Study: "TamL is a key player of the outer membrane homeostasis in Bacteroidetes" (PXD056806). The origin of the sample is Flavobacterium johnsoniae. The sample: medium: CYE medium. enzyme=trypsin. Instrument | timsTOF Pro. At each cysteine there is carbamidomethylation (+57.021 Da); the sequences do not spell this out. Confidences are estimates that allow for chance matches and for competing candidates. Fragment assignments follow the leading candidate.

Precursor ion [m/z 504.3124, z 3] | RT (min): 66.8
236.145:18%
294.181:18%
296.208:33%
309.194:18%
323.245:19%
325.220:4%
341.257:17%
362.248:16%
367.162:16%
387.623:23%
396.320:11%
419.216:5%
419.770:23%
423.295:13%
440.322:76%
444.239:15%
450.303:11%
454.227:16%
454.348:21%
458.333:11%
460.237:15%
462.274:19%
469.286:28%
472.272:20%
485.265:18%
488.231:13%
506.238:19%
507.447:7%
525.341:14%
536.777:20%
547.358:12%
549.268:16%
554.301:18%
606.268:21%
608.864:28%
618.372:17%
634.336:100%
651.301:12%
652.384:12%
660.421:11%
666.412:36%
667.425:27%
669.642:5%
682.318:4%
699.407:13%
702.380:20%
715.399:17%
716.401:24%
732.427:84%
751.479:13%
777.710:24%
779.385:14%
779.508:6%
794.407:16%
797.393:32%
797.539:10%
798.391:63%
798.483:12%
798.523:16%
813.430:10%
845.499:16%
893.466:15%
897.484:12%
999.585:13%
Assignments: 618.372 y6; 732.427 y7 +N; 845.499 y8 +I; 341.257 b3 +KLV; 440.322 b4 +V; 666.412 b6 +PE; 779.508 b7 +I; 715.399 y7-NH3; 323.245 b3-H2O; 423.295 b4-NH3; 454.227 internal PEIN
Sequence: KLVVPEINASVLTK
Assignment confidence: 90%
Alternatives: -
Mods: none
Molecular formula: C69H123N17O20
Calculated monoisotopic mass: 1509.9130 Da
Backbone bonds with an ion: 5 of 13
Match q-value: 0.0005
From protein: Aspartate-semialdehyde dehydrogenase (asd, A0A1J7BVL8)
Residues: 103-116
Taxon: Flavobacterium johnsoniae
Precursor neutral mass: 1509.915 Da